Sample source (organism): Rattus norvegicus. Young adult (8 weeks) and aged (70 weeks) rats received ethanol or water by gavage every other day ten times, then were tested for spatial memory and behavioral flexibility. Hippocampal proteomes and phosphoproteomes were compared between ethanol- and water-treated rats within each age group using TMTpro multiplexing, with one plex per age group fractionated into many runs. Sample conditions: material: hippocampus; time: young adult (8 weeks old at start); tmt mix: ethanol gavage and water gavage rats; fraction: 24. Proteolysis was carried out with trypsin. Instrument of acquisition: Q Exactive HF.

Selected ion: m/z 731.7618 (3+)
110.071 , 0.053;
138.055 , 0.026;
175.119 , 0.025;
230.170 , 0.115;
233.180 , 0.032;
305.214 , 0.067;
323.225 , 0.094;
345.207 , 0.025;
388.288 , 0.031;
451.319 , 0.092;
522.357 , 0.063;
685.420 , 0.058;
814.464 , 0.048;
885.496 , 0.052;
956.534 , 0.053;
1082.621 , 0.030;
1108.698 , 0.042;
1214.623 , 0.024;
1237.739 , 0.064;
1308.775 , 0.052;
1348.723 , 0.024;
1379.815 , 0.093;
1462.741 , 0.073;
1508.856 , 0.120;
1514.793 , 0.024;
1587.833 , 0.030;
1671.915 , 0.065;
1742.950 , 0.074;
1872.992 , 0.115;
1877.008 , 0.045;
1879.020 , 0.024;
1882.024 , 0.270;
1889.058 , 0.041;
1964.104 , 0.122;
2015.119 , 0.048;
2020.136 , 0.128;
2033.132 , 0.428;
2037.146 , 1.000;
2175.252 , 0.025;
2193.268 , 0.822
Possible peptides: {"K(+304.21)NK(+304.21)EEAAEYAK(+304.21)": "moderate", "(+304.21)-KNK(+304.21)EEAAEYAK(+304.21)": "very weak"}
The doubt is over which residue is modified.
Identified fragments (first sequence): 305.214 = whole tag, 451.319 = y(1), 522.357 = y(2), 685.420 = y(3), 814.464 = y(4), 885.496 = y(5), 956.534 = y(6), 1108.698 = b(4), 1214.623 = y(8), 1237.739 = b(5), 1308.775 = b(6), 1379.815 = b(7), 1508.856 = b(8), 1671.915 = b(9), 1742.950 = b(10), 2193.268 = parent